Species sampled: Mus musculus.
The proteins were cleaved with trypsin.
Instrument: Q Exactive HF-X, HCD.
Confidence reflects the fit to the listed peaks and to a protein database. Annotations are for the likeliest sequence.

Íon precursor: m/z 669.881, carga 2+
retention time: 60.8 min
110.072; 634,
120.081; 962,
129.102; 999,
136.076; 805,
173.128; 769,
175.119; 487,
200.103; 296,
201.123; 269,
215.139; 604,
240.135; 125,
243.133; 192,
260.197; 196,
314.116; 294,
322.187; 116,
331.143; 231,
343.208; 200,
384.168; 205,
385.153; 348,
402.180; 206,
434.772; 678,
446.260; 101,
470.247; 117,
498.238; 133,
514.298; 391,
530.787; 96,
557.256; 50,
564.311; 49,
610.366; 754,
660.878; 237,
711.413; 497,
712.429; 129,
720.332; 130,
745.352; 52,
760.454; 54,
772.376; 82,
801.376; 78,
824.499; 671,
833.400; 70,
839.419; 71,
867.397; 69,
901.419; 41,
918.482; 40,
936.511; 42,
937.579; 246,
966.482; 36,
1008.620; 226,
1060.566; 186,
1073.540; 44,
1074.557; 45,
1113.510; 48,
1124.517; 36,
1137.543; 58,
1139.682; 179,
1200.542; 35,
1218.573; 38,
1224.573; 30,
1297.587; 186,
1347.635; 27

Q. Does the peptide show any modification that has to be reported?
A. No, nothing to report.

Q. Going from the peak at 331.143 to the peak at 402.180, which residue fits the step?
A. It works out to 71.037, which fits alanine (A) (residue mass 71.037).

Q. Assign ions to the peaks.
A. y1 at 175.119, y3 at 343.208, y6 at 610.366, y7 at 711.413, y8 at 824.499, y9 at 937.579, y10 at 1008.620, b2 at 200.103, b3 at 331.143, b4 at 402.180, b3-NH3 at 314.116, b4-H2O at 384.168, b4-NH3 at 385.153, b5-NH3 at 498.238, prec-H2O++ at 660.878

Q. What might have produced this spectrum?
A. QAMAILTPAVPAR
Estimated confidence: firm, 99%

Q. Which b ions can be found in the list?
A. b2, b3 and b4.

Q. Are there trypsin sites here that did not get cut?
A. Missed cleavages: none.